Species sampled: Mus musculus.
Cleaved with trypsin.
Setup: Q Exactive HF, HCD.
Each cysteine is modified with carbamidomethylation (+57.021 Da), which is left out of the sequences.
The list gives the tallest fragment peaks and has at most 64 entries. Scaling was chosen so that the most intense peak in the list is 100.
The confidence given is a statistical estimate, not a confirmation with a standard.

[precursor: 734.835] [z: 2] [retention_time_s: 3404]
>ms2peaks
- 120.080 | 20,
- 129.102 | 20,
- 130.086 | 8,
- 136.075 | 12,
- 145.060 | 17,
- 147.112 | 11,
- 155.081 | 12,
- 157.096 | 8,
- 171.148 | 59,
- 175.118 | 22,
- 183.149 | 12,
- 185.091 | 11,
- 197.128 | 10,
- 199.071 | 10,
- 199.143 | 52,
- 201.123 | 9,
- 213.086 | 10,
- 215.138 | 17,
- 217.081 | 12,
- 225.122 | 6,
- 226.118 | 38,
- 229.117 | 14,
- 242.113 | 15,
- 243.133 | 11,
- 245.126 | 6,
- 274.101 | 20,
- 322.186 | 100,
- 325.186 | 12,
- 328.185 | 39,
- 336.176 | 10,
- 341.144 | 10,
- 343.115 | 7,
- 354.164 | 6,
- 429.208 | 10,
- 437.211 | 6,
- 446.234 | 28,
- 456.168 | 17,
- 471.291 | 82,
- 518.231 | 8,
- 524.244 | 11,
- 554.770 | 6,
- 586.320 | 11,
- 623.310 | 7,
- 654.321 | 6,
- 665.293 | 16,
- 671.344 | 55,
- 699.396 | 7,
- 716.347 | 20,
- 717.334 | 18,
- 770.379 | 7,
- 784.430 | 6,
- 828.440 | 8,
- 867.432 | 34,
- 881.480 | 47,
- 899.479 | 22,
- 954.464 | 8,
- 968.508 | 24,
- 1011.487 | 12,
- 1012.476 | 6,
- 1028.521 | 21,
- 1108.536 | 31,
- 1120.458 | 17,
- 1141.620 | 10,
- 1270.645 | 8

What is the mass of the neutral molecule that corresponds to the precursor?
It comes to 1467.655 Da, via (m/z − 1.00728) × 2.

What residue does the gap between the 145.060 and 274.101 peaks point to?
Measured gap 129.041 versus residue mass 129.043: a match to glutamate (E).

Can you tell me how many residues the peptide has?
It contains 14 residues.

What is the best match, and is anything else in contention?
SGESPGSPFVSN[+0.9840]FR
Match probability: 0.99

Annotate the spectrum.
| m/z | ion |
|---|---|
| 322.186 | y2 |
| 867.432 | y7 |
| 1108.536 | y10 |
| 175.118 | y1 |
| 274.101 | b3 |
| 120.080 | imm F |
| 145.060 | b2 |
| 242.113 | int SPG |
| 1011.487 | y9 |
| 524.244 | y4 |
| 954.464 | y8 |
| 623.310 | y5 |
| 770.379 | y6 |
| 554.770 | y10^2 |
| 437.211 | y3 |

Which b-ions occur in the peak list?
b2 and b3.

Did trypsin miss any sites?
No.